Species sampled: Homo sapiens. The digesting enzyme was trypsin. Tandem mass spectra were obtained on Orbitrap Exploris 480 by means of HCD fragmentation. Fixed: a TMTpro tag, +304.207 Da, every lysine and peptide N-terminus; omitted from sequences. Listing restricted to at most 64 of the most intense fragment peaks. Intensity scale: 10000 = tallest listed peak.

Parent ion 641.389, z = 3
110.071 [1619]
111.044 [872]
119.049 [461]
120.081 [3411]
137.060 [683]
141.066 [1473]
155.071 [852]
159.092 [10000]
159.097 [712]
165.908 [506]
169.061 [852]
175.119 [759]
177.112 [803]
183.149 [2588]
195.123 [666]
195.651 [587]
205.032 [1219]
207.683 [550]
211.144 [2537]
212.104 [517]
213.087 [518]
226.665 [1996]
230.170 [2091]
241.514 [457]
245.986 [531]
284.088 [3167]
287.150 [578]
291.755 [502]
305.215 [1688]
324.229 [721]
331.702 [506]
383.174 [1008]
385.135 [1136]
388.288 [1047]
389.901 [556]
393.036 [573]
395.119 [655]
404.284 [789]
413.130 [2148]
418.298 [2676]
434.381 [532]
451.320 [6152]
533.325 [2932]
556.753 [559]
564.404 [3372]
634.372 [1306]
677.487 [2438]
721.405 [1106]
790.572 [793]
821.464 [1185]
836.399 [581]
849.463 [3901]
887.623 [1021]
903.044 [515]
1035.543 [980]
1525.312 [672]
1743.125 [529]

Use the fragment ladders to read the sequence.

At charge 3+, a precursor m/z of 641.389 gives a neutral mass of 1921.145 Da.

Series: y; read from: C-terminus; start: water plus a proton (19.018):
y1 451.320: +432.302 = K(+304.21)
y2 564.404: +113.084 = L/I
y3 677.487: +113.083 = L/I
y4 790.572: +113.085 = L/I
y5 887.623: +97.051 = P
Remainder from the last y ion to MH+: 1034.53 = unidentified residues

Reading the b ions from the N-terminus, with a proton (1.007) as the start:
b1 418.298: +417.291 = L/I with the terminal +304.21
b2 533.325: +115.027 = D
b3 634.372: +101.047 = T
b4 721.405: +87.033 = S
b5 849.463: +128.058 = Q
b6 1035.543: +186.080 = W

The assignment is LDTSQWPLLLK, and calculation gives its mass as 1921.153 Da. Telling L from I takes more than these masses.

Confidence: 99%
Marked peaks: 451.320 (y1) | 564.404 (y2) | 677.487 (y3) | 790.572 (y4) | 887.623 (y5) | 418.298 (b1) | 533.325 (b2) | 634.372 (b3) | 721.405 (b4) | 849.463 (b5) | 1035.543 (b6) | 821.464 (a5) | 183.149 (int. PL-28) | 211.144 (int. PL) | 324.229 (int. PLL) | 159.092 (immonium W) | 305.215 (whole tag)